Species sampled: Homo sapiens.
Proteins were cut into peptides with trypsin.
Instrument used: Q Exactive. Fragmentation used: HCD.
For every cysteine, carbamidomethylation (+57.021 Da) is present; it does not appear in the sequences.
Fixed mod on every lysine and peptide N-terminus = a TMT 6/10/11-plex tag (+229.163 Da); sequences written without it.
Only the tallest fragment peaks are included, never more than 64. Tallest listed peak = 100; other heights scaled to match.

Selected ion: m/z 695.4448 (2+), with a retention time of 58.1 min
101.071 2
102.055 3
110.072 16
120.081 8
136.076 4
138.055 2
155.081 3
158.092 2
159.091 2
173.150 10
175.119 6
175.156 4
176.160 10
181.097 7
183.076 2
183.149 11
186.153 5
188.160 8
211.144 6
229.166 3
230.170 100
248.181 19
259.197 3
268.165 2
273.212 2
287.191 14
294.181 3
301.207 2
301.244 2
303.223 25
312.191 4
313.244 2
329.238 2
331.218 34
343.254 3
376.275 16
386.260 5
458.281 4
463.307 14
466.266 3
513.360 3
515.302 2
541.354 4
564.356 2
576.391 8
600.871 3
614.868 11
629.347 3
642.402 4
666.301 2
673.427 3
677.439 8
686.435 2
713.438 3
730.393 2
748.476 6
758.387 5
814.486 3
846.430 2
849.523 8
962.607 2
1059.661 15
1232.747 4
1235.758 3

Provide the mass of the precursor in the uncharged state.
The m/z less the proton mass (1.00728), all multiplied by 2, is 1388.875 Da.

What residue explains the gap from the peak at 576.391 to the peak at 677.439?
Here the gap is 101.048, a match for threonine (T) with its residue mass of 101.048.

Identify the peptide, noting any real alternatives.
TPLTATLSK (probable)

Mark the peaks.
- 230.170: tag ion
- 331.218: b1
- 303.223: a1
- 376.275: y1
- 1059.661: y8
- 463.307: y2
- 677.439: y4
- 849.523: y6
- 576.391: y3
- 748.476: y5
- 642.402: b4
- 541.354: b3
- 312.191: PLT internal
- 814.486: b6
- 294.181: PLT-18 internal
- 713.438: b5
- 513.360: a3
- 686.435: precursor-18(2+)
- 962.607: y7

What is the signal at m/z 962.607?
Ion y7 is the peak at m/z 962.607: the last 7 residues (LTATLSK), charge 1+.

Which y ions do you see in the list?
y1, y2, y3, y4, y5, y6, y7 and y8.

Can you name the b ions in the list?
b1, b3, b4, b5 and b6.